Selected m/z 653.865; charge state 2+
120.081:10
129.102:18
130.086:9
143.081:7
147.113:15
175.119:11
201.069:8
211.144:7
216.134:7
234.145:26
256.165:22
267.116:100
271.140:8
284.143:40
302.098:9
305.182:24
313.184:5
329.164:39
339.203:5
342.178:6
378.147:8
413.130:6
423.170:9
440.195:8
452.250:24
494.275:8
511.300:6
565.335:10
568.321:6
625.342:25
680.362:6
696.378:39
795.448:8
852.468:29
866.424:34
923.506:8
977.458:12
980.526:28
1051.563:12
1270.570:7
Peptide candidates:
1) AALAGAGVAGGPPAAR (confidence 0.99)
Elemental formula: C56H95N19O17 | Calculated mass: 1305.7153 Da | Intensity explained: 31% | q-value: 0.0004 | Organism: Spodoptera frugiperda | Observed mass: 1305.715 Da | Residues the ladder does not order: P12-A15
Matched peaks: 143.081 (b2), 175.119 (y1), 256.165 (b3), 494.275 (b7-H2O), 511.300 (y5), 568.321 (y6), 625.342 (y7), 696.378 (y8), 795.448 (y9), 852.468 (y10), 923.506 (y11), 980.526 (y12), 1051.563 (y13)

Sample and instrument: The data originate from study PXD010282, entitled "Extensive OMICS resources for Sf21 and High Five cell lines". Species in the dataset: Spodoptera frugiperda and Trichoplusia ni. Sample details: strain: Sf21; material: cells; extract: tryptic peptides, high pH reversed-phase prefractionated; method: MaxQuant Andromeda peak list, HCD FTMS. Enzyme: trypsin. The peak lists were processed by MaxQuant, which moves fragments of known charge to their 1+ m/z.